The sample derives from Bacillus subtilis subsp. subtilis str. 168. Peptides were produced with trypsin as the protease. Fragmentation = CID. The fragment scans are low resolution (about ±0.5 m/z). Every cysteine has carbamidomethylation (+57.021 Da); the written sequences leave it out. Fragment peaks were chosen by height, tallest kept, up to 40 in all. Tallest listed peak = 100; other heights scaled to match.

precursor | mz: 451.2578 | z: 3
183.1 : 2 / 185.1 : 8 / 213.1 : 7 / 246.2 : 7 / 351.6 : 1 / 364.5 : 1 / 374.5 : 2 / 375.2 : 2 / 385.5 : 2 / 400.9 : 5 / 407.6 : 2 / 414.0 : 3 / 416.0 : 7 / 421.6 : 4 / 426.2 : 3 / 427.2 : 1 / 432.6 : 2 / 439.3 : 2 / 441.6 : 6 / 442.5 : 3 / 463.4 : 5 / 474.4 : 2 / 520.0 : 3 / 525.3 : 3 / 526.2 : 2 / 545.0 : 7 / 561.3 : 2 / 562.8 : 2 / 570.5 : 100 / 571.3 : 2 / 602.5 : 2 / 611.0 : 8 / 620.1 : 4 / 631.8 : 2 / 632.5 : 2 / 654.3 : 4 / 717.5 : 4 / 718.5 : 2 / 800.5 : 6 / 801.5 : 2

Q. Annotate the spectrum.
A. y(2) +VK 246.2, y(9)++ 463.4, y(10)++ +I 520.0, y(11)++ +T 570.5, y(12)++ +V 620.1, b(2) +LV 213.1, y(12)-H2O++ 611.0, a(2) 185.1

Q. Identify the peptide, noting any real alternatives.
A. LVTIVGHGAEEVK (99%)

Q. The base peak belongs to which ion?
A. m/z 570.5 corresponds to y(11)++, i.e. the last 11 residues (TIVGHGAEEVK), charge 2+.

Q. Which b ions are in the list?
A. b2.

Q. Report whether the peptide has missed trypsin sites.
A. No, none.